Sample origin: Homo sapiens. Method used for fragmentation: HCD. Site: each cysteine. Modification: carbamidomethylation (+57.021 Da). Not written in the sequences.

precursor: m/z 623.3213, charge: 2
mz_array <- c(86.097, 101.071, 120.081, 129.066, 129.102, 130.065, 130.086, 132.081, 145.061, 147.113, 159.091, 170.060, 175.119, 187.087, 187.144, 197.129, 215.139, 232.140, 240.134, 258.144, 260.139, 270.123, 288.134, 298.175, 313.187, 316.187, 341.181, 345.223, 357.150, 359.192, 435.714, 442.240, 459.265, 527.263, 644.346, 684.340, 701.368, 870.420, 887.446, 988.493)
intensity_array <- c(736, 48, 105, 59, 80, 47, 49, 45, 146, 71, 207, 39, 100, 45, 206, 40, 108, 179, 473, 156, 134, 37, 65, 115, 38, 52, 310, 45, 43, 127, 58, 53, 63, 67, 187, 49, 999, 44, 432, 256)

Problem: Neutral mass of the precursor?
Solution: First m/z − 1.00728, then × 2: 1244.628 Da.

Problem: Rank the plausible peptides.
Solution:
#1 [+43.0058]-TITWGGQNIGR | confident, 99%

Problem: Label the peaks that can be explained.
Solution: y1 (175.119); y2 (232.140); y3 (345.223); y4 (459.265); y6 (644.346); y7 (701.368); y8 (887.446); y9 (988.493); b1 (145.061); b2 (258.144); b3 (359.192); y4-NH3 (442.240); y7-NH3 (684.340); y8-NH3 (870.420); y8-NH3 2+ (435.714); b2-H2O (240.134); b3-H2O (341.181); b4-H2O (527.263); IT-CO internal (187.144); IT-H2O internal (197.129); IT internal (215.139); TW-CO internal (260.139); TW-H2O internal (270.123); TW internal (288.134); GGQN internal (357.150); immonium L/I (86.097); immonium Q (101.071); immonium W (159.091)

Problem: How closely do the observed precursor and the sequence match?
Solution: With a calculated m/z of 623.3204, the error comes to +1.5 ppm.

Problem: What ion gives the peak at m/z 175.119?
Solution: m/z 175.119: y1, the last residue (R), charge 1+.

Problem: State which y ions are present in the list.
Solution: y1, y2, y3, y4, y6, y7, y8 and y9.

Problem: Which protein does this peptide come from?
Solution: Filamin-A (FLNA, P21333), residues 553 to 563.